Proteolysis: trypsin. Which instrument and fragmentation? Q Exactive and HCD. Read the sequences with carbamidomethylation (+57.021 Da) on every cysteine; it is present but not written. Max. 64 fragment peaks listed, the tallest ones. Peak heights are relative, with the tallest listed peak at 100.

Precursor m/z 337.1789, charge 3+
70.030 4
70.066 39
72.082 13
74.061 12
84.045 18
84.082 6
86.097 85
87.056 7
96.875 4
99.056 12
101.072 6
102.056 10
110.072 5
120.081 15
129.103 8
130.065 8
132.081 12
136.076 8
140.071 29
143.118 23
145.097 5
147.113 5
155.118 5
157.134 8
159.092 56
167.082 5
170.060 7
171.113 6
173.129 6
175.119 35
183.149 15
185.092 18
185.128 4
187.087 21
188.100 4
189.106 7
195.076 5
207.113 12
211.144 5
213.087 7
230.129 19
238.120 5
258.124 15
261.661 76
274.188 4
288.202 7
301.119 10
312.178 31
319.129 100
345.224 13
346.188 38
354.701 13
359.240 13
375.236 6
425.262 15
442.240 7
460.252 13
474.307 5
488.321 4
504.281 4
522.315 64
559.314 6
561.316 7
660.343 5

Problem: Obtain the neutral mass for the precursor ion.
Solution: Multiplying (m/z − 1.00728) by 3 gives a neutral mass of 1008.515 Da.

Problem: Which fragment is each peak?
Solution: 86.097 imm L/I, 261.661 y4++, 522.315 y4, 159.092 imm W, 70.066 imm P, 346.188 y5-NH3++, 175.119 y1, 312.178 y2, 230.129 AW-CO internal, 84.045 imm E-H2O, 258.124 AW internal, 425.262 y3, 183.149 PI-CO internal, 354.701 y5++, 74.061 imm T, 102.056 a1, 213.087 b2-H2O, 110.072 imm H, 211.144 PI internal

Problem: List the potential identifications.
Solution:
#1 ETAWPIHR, high, 99%

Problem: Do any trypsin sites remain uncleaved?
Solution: None.

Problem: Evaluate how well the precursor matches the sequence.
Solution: The mass error is +0.7 ppm, as the calculated m/z is 337.1786.

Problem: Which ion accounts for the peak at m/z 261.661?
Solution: That's y4++ at m/z 261.661, in other words the last 4 residues (PIHR), charge 2+.

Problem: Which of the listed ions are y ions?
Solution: y1, y2, y3, y4 and y5.